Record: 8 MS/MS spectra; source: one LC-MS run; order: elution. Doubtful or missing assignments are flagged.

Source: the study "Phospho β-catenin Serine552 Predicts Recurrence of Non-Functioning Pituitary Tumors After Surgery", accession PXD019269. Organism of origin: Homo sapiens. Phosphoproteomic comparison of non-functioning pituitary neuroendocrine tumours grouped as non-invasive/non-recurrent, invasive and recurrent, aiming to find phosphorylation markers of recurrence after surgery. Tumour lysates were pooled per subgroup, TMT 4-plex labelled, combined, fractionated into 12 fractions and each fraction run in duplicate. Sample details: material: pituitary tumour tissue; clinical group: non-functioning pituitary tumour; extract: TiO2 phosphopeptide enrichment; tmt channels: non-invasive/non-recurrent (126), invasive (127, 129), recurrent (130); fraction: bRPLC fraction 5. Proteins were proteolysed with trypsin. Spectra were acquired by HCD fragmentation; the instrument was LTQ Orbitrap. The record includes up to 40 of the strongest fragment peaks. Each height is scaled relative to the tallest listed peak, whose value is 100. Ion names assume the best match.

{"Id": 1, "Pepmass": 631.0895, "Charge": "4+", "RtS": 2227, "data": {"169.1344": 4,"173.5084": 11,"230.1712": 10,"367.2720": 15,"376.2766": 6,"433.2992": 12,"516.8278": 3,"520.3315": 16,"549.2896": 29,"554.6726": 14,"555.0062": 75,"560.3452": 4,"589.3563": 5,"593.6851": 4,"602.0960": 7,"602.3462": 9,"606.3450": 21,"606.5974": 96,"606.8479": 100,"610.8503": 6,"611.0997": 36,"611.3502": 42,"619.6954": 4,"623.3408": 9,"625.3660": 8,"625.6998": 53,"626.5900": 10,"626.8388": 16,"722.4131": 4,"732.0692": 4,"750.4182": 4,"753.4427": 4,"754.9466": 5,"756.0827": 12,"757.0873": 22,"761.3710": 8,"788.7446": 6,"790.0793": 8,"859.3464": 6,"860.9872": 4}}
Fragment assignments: 230.1712 (whole tag) | 367.2720 (y2^2+) | 376.2766 (y1) | 516.8278 (y5^2+) | 549.2896 (b3-98) | 555.0062 (y9^3+) | 560.3452 (y6^2+) | 606.5974 (p-98^4+) | 606.8479 (p-98^4+ iso1) | 625.6998 (y11^3+) | 626.5900 (p-18^4+) | 626.8388 (p-17^4+) | 761.3710 (b5-98) | 859.3464 (b5)
Top candidate: [TMT6plex]-SYS[Phospho]PDGK[TMT6plex]ESPSDK[TMT6plex]K[TMT6plex]
Probability correct: 80%
Also possible: [TMT6plex]-S[Phospho]YSPDGK[TMT6plex]ESPSDK[TMT6plex]K[TMT6plex] 5%
Positional isomers that this scan does not fully resolve.
Protein match: Matrin-3 (MATR3, P43243)
Location: 596-609

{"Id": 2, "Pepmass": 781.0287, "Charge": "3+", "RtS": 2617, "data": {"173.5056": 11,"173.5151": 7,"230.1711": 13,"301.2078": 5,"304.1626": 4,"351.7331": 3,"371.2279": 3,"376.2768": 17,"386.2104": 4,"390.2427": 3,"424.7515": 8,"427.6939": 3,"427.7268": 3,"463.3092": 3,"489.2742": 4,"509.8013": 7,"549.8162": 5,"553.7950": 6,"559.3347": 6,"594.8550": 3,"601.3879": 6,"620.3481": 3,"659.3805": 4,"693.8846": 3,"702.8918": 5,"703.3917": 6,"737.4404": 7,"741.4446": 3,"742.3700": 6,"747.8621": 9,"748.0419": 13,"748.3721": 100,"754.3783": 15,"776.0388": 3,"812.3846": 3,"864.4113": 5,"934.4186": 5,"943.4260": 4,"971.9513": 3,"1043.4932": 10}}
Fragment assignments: 230.1711 (whole tag) | 301.2078 (b1) | 376.2768 (y1) | 390.2427 (b5^2+) | 424.7515 (b6-98^2+) | 489.2742 (b7-98^2+) | 553.7950 (b8-98^2+) | 620.3481 (y3) | 747.8621 (b11-98^2+) | 748.3721 (p-98^3+) | 812.3846 (b12-98^2+) | 864.4113 (y5) | 934.4186 (b14-98^2+) | 971.9513 (y14-98^2+)
Top candidate: [TMT6plex]-APRPQS[Phospho]EESWDEEDK[TMT6plex]
Probability correct: 99%
Formula: C91[13C]8H152N23[15N]2O38P
Bond coverage: 5 of 14
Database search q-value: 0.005
Protein match: Secretogranin-1 (CHGB, P05060)
Location: 372-386

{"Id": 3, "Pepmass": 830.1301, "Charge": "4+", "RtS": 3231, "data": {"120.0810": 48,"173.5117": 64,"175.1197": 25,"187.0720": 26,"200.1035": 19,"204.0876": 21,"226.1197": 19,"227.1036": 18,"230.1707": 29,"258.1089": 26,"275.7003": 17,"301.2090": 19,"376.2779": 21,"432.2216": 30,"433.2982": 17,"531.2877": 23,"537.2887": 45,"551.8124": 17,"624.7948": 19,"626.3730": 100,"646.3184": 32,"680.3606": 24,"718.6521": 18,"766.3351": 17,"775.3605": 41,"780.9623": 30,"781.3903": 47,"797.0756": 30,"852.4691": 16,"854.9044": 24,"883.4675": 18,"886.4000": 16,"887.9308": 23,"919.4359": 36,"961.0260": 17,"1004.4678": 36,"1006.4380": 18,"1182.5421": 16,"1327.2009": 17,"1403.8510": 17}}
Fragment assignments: 120.0810 (imm(F)) | 175.1197 (y1) | 227.1036 (internal-PE) | 230.1707 (whole tag) | 258.1089 (internal-QE) | 301.2090 (b1) | 432.2216 (y3) | 531.2877 (y4) | 551.8124 (b8^2+) | 626.3730 (b4) | 646.3184 (y5) | 680.3606 (b10^2+) | 775.3605 (y6) | 781.3903 (b12^2+) | 852.4691 (b6) | 854.9044 (b13^2+) | 886.4000 (y7-17) | 919.4359 (b14^2+) | 1004.4678 (y8) | 1006.4380 (y25^3+)
Top candidate: [TMT6plex]-APLDPELHQESDM[Oxidation]EFNNTTQEDVQER
Probability correct: 99%
Formula: C135[13C]4H214N37[15N]O54S
Bond coverage: 14 of 25
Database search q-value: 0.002
Protein match: Golgin subfamily B member 1 (GOLGB1, Q14789)
Location: 28-53

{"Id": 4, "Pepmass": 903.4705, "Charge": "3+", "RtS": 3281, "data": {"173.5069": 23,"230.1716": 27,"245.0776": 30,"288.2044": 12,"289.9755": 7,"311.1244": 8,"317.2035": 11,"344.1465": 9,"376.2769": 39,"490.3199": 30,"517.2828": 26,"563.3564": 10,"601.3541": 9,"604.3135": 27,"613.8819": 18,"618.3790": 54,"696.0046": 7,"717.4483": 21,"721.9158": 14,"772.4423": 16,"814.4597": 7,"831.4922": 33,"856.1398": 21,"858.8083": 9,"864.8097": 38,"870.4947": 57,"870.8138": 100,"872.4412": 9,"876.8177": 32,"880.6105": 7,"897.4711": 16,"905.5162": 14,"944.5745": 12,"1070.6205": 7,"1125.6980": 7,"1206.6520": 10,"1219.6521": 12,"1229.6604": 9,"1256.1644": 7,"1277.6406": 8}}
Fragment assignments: 230.1716 (whole tag) | 317.2035 (b1) | 376.2769 (y1) | 517.2828 (b3) | 563.3564 (y6^2+) | 604.3135 (b4) | 613.8819 (y7^2+) | 721.9158 (y9^2+) | 772.4423 (y10^2+) | 870.4947 (y12^2+) | 870.8138 (p-98^3+) | 880.6105 (y3) | 897.4711 (p-18^3+) | 1125.6980 (y6)
Top candidate: [TMT6plex]-SAESPTS[Phospho]PVTSETGSTFK[TMT6plex]K[TMT6plex]
Probability correct: 90%
Also possible: [TMT6plex]-SAESPT[Phospho]SPVTSETGSTFK[TMT6plex]K[TMT6plex] 5%
Positional isomers that this scan does not fully resolve.
Formula: C106[13C]12H194N24[15N]3O42P
Bond coverage: 10 of 18
Protein match: A-kinase anchor protein 12 (AKAP12, Q02952)
Location: 280-298

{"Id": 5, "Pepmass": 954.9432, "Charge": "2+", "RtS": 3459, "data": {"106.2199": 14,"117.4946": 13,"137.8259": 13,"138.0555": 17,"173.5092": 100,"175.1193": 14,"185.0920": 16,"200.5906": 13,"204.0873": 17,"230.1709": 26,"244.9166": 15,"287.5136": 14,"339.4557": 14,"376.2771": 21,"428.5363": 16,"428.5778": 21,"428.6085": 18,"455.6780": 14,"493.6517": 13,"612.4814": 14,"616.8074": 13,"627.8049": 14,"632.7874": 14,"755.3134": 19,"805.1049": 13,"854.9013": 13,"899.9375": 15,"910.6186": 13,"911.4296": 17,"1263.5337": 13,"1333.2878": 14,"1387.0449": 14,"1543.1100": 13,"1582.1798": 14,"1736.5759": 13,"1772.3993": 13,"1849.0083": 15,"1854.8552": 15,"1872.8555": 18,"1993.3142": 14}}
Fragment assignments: nothing assigned
Top candidate: none found

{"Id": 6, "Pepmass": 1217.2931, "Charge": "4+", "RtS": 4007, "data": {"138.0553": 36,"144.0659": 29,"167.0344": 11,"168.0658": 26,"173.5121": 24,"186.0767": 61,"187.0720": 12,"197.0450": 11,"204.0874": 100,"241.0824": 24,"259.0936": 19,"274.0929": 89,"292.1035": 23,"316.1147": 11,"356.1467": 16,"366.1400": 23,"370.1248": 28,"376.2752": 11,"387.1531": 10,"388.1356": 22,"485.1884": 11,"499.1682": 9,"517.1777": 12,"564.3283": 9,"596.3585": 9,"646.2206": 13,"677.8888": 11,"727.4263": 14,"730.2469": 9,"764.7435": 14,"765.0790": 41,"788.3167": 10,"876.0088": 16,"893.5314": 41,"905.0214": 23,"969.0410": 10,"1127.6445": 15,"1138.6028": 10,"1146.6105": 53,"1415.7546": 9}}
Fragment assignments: nothing assigned
Top candidate: not identified

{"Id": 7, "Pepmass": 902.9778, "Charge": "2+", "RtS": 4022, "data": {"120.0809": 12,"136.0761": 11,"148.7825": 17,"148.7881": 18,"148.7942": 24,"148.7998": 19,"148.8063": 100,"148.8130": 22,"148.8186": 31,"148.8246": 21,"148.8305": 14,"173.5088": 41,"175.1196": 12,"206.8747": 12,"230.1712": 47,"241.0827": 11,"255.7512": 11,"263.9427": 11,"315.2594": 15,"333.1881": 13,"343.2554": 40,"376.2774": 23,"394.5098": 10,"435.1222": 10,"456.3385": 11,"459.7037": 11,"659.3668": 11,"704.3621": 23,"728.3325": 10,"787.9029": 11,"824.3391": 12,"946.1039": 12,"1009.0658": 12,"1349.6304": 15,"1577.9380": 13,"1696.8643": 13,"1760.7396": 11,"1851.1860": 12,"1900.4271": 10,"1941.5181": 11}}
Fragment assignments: 175.1196 (y1) | 230.1712 (whole tag) | 315.2594 (a1) | 333.1881 (y3) | 343.2554 (b1) | 456.3385 (b2) | 704.3621 (y6) | 1349.6304 (y13)
Top candidate: [TMT6plex]-ILGADTSVDLEETGR
Probability correct: 75%
Also possible: something unlisted 25%

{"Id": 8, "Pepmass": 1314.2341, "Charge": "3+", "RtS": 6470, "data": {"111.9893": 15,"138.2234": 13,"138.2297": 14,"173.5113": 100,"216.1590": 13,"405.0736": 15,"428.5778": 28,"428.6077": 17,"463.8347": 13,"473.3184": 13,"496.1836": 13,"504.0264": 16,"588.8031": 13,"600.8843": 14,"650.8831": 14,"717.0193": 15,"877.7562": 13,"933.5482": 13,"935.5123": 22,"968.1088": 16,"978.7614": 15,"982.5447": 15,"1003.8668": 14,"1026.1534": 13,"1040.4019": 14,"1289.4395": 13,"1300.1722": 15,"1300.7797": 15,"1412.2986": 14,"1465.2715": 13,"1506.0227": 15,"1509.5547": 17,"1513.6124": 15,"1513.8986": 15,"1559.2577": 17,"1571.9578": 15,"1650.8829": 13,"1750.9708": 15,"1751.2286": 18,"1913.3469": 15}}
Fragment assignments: nothing assigned
Top candidate: unknown